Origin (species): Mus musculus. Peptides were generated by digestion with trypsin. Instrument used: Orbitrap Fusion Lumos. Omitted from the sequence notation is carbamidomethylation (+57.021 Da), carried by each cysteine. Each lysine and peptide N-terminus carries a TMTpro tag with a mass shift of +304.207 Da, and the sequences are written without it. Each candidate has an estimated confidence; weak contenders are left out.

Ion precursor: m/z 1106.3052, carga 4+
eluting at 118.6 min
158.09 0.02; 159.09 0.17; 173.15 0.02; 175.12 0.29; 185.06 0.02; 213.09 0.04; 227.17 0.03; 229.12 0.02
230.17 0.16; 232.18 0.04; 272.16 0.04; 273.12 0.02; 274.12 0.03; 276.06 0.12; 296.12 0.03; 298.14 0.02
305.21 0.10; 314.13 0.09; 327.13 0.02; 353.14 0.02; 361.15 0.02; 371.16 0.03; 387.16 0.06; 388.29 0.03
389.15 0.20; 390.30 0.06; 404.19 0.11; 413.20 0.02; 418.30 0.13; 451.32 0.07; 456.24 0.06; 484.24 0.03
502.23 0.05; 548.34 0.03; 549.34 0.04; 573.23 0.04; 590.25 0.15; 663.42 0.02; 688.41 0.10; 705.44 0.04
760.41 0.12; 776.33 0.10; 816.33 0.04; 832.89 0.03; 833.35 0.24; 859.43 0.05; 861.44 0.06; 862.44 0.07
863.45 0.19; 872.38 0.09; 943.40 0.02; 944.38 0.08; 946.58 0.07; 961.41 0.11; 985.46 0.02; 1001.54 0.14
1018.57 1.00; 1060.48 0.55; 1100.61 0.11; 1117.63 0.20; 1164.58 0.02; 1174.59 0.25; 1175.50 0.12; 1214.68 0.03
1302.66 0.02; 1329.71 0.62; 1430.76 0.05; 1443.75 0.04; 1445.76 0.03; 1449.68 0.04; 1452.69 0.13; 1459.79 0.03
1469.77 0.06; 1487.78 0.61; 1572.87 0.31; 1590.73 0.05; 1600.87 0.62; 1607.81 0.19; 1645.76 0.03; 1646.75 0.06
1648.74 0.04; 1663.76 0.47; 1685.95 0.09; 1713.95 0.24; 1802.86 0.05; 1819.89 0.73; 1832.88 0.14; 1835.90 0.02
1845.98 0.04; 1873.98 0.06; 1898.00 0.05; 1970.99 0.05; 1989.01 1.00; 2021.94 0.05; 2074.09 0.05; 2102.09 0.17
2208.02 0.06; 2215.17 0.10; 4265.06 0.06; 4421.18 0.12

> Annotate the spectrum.
  1018.57 b6
  1989.01 b15
  1819.89 y13
  1329.71 b9
  1600.87 b12
  1487.78 b11
  1060.48 y9
  1572.87 a12
  175.12 y1
  833.35 y7
  1713.95 b13
  1117.63 b7
  389.15 int(LCD)
  1607.81 y11
  159.09 Imm-W
  2102.09 b16
  590.25 y5
  1001.54 b6-NH3
  418.30 b1
  760.41 int(DPDK)
  1175.50 y10
  276.06 int(CD)
  404.19 y3
  961.41 y8
  1100.61 b7-NH3
  2215.17 b17
  688.41 b3-NH3
  305.21 whole tag
  776.33 y6
  1685.95 a13
  314.13 int(PTD)
  944.38 y8-NH3
  1469.77 b11-H2O
  1873.98 b14
  2208.02 y16
  387.16 y3-NH3
  390.30 a1
  2074.09 a16
  1802.86 y13-NH3
  1970.99 b15-H2O
  2021.94 y15
  1430.76 b10
  502.23 int(LLCD)
  213.09 int(PD)
  549.34 b2
  1845.98 a14
  272.16 int(TGL)
  816.33 y7-NH3
  705.44 b3
  573.23 y5-NH3
  1459.79 a11
  296.12 int(PTD-H2O)
  484.24 int(PDTGL)
  371.16 int(PDTG)
  1214.68 b8
  227.17 int(LL)
  274.12 int(LC)
  548.34 int(DK)
  158.09 y1-NH3
  229.12 int(DL)
  943.40 y8-H2O
  273.12 y2-NH3
  413.20 int(PTDV)

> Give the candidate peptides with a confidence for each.
IMRPTDVPDTGLLCDLLWSDPDKDVQGWGENDR (prob. 99%)

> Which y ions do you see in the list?
y1, y3, y5, y6, y7, y8, y9, y10, y11, y13, y15 and y16.

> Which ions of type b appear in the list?
b1, b2, b3, b6, b7, b8, b9, b10, b11, b12, b13, b14, b15, b16 and b17.

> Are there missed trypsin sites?
1 found, after K23.

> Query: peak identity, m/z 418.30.
m/z 418.30 corresponds to b1, i.e. the first residue (I), charge 1+.